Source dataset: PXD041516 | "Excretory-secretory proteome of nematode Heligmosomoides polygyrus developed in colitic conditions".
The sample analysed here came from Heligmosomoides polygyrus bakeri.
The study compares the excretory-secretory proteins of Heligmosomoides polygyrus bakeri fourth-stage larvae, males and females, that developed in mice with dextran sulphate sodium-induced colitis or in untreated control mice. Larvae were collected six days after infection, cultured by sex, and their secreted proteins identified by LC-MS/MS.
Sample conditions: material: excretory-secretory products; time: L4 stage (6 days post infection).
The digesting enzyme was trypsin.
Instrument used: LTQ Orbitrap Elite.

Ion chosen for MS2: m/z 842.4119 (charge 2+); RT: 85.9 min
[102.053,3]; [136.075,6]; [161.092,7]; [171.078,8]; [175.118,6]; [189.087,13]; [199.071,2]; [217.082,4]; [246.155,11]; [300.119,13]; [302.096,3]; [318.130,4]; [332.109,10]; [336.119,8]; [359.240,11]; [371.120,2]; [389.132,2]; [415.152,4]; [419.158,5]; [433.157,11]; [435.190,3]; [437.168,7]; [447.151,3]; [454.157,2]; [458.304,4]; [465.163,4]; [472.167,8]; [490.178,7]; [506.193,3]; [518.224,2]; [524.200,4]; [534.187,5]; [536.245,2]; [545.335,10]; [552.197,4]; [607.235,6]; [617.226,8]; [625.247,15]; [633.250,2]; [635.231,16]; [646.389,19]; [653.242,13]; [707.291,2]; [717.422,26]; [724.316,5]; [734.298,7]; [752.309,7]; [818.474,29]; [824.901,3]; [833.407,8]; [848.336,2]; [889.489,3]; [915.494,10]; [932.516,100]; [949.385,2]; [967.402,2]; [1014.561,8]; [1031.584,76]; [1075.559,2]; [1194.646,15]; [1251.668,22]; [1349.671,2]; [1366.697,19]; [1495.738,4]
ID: TSEDGYVNTATSVIAR
Match probability: 0.99
PTMs: none
Elemental formula: C70H114N20O28
Error: -1.1 ppm
Explained intensity: 88%
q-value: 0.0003
Protein: Peptidase family M13 (HPBE_LOCUS53, A0A3P7WLY7)
Residues: 22-37
Residues the ladder does not order: T1-S2
Peak identities:
136.08	Y immonium
161.09	a2
171.08	b2-H2O
175.12	y1
189.09	b2
199.07	internal-SE-H2O
217.08	internal-SE
246.16	y2
300.12	b3-H2O
302.10	internal-EDG
318.13	b3
332.11	internal-SED
336.12	internal-DGY
359.24	y3
389.13	internal-SEDG
433.16	b4
435.19	internal-DGYV
458.30	y4
465.16	internal-EDGY
472.17	b5-H2O
490.18	b5
545.34	y5
625.25	a6
635.23	b6-H2O
646.39	y6
653.24	b6
717.42	y7
724.32	a7
734.30	b7-H2O
752.31	b7
818.47	y8
833.41	prec-H2O^2
848.34	b8-H2O
915.49	y9-NH3
932.52	y9
949.39	b9-H2O
967.40	b9
1014.56	y10-NH3
1031.58	y10
1194.65	y11
1251.67	y12
1349.67	y13-NH3
1366.70	y13
1495.74	y14